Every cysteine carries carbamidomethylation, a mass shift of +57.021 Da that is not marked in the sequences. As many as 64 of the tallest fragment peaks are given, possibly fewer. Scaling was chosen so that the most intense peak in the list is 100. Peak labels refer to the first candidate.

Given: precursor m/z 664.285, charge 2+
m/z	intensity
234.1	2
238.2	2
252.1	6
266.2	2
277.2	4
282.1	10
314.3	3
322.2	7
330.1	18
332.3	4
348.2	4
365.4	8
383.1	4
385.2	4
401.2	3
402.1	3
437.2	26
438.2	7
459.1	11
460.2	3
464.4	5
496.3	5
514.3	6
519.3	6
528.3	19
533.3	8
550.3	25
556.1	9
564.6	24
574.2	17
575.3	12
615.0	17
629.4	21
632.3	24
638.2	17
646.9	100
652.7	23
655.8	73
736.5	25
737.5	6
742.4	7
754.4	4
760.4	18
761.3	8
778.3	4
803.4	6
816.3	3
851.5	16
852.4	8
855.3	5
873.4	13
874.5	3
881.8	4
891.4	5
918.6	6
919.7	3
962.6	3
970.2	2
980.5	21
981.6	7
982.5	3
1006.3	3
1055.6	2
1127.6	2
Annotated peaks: 437.2 (y4), 736.5 (y7), 550.3 (y5), 564.6 (y10(2+)), 980.5 (y9), 330.1 (b3-H2O), 760.4 (b7-H2O), 574.2 (b5-H2O), 851.5 (y8), 873.4 (b8-H2O), 852.4 (y8 isotope), 533.3 (y5-NH3), 761.3 (b7-H2O isotope), 322.2 (y3), 981.6 (y9 isotope), 438.2 (y4 isotope), 737.5 (y7 isotope), 891.4 (b8), 778.3 (b7), 348.2 (b3), 874.5 (b8-H2O isotope), 1006.3 (b9), 1127.6 (y10)
Leading candidate: EAM[+15.9949]EDGEIDGNK[+4.0251], 99%
PTMs: oxidation on M3 and a SILAC label on K12
Backbone bonds with an ion: 7 of 11
From protein: Nucleolin (NCL, P19338)
Observed mass: 1326.555 Da
Stretches of unproven order: E1-A2, G6-E7, G10-K12

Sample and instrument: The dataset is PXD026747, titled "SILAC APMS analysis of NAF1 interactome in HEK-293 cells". The sample was obtained from Homo sapiens. Recorded for this sample: strain: Flp-In T-REx 293; material: cells; time: 3 h induction. Proteins were cut into peptides with trypsin. The peptides were measured on LTQ Orbitrap Elite. Fragment tolerance: 0.5 m/z.